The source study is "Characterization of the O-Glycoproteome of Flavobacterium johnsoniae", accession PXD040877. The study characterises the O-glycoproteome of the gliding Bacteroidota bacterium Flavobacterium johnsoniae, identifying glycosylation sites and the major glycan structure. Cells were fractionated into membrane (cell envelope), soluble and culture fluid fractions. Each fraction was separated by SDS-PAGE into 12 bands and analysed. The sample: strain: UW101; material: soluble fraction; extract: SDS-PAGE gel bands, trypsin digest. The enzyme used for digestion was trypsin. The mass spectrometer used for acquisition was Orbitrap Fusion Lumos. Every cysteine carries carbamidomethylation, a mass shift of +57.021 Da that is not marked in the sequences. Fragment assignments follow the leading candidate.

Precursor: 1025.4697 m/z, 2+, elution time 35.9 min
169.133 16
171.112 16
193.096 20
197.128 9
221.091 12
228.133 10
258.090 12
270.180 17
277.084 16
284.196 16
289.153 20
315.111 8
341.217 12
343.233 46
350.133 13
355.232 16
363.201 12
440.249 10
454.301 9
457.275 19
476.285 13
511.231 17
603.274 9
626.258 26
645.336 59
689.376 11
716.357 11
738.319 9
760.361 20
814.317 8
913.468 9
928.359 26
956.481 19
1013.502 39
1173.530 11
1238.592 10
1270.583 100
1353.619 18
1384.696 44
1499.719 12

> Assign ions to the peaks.
169.133 PV-28 internal
171.112 b2
193.096 GY-28 internal
197.128 PV internal
221.091 GY internal
228.133 GLG internal
258.090 PC internal
277.084 EM(ox) internal
284.196 b3
315.111 PCG internal
341.217 b4
343.233 y3
350.133 GYE internal
440.249 y4-17
457.275 y4
511.231 PCGPV internal
626.258 PCGPVD internal
645.336 y6
716.357 b7-64
760.361 y7
956.481 y9
1013.502 y10
1173.530 y11
1270.583 y12
1353.619 y13-64

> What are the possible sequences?
LGLGYEM(ox)PCGPVDGMNPVK - confident

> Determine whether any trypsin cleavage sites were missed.
None were missed.

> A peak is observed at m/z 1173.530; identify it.
Ion: y11. m/z: 1173.530. Corresponds to the last 11 residues (CGPVDGMNPVK), charge 1+.